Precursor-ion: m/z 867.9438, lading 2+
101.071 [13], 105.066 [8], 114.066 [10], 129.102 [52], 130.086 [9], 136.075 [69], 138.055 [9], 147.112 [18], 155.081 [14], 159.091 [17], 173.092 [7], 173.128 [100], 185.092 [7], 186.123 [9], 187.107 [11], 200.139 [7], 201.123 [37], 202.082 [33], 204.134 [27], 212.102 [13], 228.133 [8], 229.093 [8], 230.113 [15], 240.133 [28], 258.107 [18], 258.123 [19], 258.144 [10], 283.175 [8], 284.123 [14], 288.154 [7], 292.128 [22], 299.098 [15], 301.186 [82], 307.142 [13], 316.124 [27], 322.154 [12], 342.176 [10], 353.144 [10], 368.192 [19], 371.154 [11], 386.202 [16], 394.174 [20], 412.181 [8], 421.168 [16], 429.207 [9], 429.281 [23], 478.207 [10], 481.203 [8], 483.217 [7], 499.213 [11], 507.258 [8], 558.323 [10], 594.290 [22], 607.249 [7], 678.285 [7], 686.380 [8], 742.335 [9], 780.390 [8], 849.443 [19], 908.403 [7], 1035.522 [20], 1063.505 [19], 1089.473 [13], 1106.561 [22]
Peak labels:
* 147.112 = y1
* 204.134 = y2
* 301.186 = y3
* 429.281 = y4
* 558.323 = y5
* 686.380 = y6
* 849.443 = y7
* 1035.522 = y8
* 1106.561 = y9
* 201.123 = b2
* 288.154 = b3
* 129.102 = y1-H2O
* 130.086 = y1-NH3
* 186.123 = y2-H2O
* 187.107 = y2-NH3
* 283.175 = y3-H2O
* 499.213 = b5-NH3
* 173.128 = a2
* 155.081 = internal PG
* 200.139 = internal NL-CO
* 202.082 = internal SN
* 228.133 = internal NL
* 229.093 = internal NN
* 230.113 = internal QE-CO
* 240.133 = internal EK-H2O
* 258.107 = internal QE
* 258.123 = internal AW
* 258.144 = internal EK
* 292.128 = internal YQ
* 316.124 = internal SNN
* 342.176 = internal NNL
* 368.192 = internal QEK-H2O
* 386.202 = internal QEK
* 421.168 = internal YQE
* 429.207 = internal ISNN
* 478.207 = internal WYQ
* 607.249 = internal WYQE
* 101.071 = imm Q
* 136.075 = imm Y
* 159.091 = imm W
Proposed peptide: SISNNLAWYQEKPGK [0.99]
Modified residues: none | Chemical formula: C78H119N21O24 | Mass error: -0.4 ppm | Explained intensity: 77% | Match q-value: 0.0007 | Protein: Ig-like domain-containing protein (ENSRNOG00000065855, A0A0G2JW41) | Position in protein: 28-42 | Protein's organism: Rattus norvegicus | Precursor neutral mass: 1733.873 Da | Order not fixed by the main ion series: S1-I2, N4-L6

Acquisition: This sample is of Rattus norvegicus origin. The sample: method: nanoLC-MS/MS, data-dependent acquisition, label-free. Digest: trypsin.